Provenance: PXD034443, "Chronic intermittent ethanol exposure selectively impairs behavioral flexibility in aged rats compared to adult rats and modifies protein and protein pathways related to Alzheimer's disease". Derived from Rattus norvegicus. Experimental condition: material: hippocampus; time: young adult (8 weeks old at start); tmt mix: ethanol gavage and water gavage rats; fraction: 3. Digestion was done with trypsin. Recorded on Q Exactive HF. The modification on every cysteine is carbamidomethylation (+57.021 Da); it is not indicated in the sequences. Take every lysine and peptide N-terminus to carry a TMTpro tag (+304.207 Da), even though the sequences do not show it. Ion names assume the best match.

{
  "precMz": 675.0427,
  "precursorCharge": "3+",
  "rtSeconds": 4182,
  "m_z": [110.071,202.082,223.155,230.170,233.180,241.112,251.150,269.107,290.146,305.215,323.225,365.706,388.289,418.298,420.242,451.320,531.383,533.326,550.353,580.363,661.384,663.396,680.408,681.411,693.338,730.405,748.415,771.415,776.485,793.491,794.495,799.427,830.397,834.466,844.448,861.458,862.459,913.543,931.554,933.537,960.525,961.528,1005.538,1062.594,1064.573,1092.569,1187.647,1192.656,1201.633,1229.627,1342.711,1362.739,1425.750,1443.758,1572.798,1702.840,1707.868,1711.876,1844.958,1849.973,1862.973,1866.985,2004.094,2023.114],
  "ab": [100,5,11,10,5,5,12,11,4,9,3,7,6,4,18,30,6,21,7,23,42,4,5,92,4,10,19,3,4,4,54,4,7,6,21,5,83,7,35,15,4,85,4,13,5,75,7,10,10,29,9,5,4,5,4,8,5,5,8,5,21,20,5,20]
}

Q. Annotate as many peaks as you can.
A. 110.07 -> Imm-H, 681.41 -> y3, 961.53 -> b6, 862.46 -> b5, 1092.57 -> b7, 794.50 -> y4, 661.38 -> b3, 931.55 -> y5, 451.32 -> y1, 1229.63 -> b8, 580.36 -> y2, 844.45 -> b5-18, 533.33 -> b2, 2023.11 -> precursor, 748.42 -> b4, 420.24 -> b1, 933.54 -> a6, 1062.59 -> y6, 251.15 -> internal-HL, 269.11 -> internal-MH, 223.16 -> internal-HL-28, 730.41 -> b4-18, 1201.63 -> a8, 305.22 -> whole tag, 1342.71 -> b9, 913.54 -> y5-18, 834.47 -> a5, 241.11 -> internal-MH-28, 1064.57 -> a7, 1443.76 -> b10, 1362.74 -> y9, 202.08 -> internal-SN, 663.40 -> y3-18, 776.49 -> y4-18, 1572.80 -> b11, 1425.75 -> b10-18

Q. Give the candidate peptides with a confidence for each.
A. DLQSNVMHLTEK (99%)

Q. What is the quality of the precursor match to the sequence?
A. theoretical_mz=675.0428; error=-0.1 ppm.

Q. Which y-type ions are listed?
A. y1, y2, y3, y4, y5, y6 and y9.

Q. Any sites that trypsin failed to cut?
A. No, none.

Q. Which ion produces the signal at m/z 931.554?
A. Assignment for m/z 931.554: y5, i.e. the last 5 residues (HLTEK), charge 1+.